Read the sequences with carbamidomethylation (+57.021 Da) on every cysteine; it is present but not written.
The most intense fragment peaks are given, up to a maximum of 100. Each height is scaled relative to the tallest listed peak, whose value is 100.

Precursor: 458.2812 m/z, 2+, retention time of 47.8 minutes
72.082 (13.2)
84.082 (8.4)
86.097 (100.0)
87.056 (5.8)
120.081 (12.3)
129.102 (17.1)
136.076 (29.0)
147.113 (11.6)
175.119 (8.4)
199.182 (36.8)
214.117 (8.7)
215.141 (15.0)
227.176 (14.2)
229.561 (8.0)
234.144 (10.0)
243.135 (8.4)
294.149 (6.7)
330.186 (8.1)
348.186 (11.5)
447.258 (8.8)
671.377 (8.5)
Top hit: ILEIVNSK
P(correct): 99%
Competing matches: none close
Modified residues: none | Formula: C41H74N10O13 | Monoisotopic mass: 914.5437 Da | Error: +4.5 ppm | Matched intensity: 79% | Residues whose order the peaks leave open: E3-I4
Explained peaks:
- 72.08: imm(V)
- 84.08: imm(K-NH3)
- 86.10: imm(L/I)
- 87.06: imm(N)
- 129.10: y1-H2O
- 147.11: y1
- 199.18: a2
- 214.12: int(VN)
- 215.14: int(LE-CO)
- 227.18: b2
- 234.14: y2
- 243.14: int(LE)
- 348.19: y3
- 447.26: y4
- 671.38: y6-H2O

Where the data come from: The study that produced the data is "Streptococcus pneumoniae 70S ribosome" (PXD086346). The sample under study is from Streptococcus pneumoniae TIGR4. The sample: strain: TIGR4; material: purified 70S ribosome; extract: in-gel trypsin digest, three gel slices. The proteins were cleaved with trypsin. Instrument for these spectra: Q Exactive HF.